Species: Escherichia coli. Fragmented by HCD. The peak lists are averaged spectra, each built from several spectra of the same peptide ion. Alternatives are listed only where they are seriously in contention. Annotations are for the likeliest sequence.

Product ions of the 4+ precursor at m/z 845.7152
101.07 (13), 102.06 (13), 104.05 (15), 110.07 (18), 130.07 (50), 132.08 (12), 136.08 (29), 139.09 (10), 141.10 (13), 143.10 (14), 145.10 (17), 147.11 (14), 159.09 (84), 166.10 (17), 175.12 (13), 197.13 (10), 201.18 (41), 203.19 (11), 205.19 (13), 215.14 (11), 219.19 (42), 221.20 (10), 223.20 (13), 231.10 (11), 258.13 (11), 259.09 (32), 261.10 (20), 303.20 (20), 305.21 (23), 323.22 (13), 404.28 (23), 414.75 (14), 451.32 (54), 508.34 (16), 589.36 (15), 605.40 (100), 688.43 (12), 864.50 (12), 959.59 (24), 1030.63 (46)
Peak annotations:
mz,ion
451.32,y1 +K[iTRAQ8plex]
508.34,y2 +G
605.40,y3 +P
303.20,y3^2+
864.50,y5 +C[Carbamidomethyl]V
404.28,b1 +[iTRAQ8plex]-V
589.36,b3 +GQ
688.43,b4 +V
959.59,b7 +TGL
1030.63,b8 +A
197.13,internal-VP
215.14,internal-LT
231.10,internal-TE
258.13,internal-AW
101.07,immonium Q
102.06,immonium E
159.09,immonium W
305.21,intact tag
Suggested sequence: [iTRAQ8plex]-VGQVTGLAWTEVGGDLLTIETAC[Carbamidomethyl]VPGK[iTRAQ8plex]
Confidence in the match: probable
Competing matches: n/a
Mods: an iTRAQ 8-plex tag on the N-terminus, carbamidomethylation on C23 and an iTRAQ 8-plex tag on K27
Chemical formula: C136[13C]14H247N37[15N]2O46S
Calculated mass: 3378.8319 Da
Explained intensity: 54%
Protein match: Lon protease (lon, P0A9M0)
Species: Escherichia coli